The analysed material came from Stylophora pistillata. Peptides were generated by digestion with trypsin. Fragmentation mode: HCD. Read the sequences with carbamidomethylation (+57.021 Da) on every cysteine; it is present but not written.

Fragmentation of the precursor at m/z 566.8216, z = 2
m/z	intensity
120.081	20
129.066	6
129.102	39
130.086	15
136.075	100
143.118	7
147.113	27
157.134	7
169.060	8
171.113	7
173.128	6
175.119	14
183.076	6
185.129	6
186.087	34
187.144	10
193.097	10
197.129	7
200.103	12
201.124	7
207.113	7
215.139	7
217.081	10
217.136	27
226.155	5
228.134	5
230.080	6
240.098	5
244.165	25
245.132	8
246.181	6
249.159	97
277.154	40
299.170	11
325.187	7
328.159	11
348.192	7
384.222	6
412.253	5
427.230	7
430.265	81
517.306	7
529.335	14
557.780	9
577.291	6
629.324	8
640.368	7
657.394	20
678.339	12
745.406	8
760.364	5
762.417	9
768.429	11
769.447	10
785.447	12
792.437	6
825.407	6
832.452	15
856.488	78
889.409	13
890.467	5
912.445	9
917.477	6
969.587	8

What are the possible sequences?
YLAQQVPSVK 99%

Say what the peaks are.
147.113 is y_1+, 246.181 is y_2+, 430.265 is y_4+, 529.335 is y_5+, 657.394 is y_6+, 785.447 is y_7+, 856.488 is y_8+, 277.154 is b_2+, 348.192 is b_3+, 129.102 is y_1-H2O+, 130.086 is y_1-NH3+, 412.253 is y_4-H2O+, 640.368 is y_6-NH3+, 768.429 is y_7-NH3+, 384.222 is y_7-H2O++, 249.159 is a_2+, 157.134 is int. LA-CO, 185.129 is int. LA, 197.129 is int. VP, 200.103 is int. AQ, 228.134 is int. QV, 325.187 is int. QVP, 328.159 is int. AQQ, 427.230 is int. AQQV, 136.075 is imm Y

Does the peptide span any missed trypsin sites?
No site was missed.

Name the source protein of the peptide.
Pyridoxal-dependent decarboxylase domain-containing protein 1 (PDXDC1, A0A2B4SAJ9), residues 470 to 479.

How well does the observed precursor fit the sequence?
The error is -0.1 ppm relative to the theoretical m/z of 566.8217.

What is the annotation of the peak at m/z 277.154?
That's b_2+ at m/z 277.154, in other words the first 2 residues (YL), charge 1+.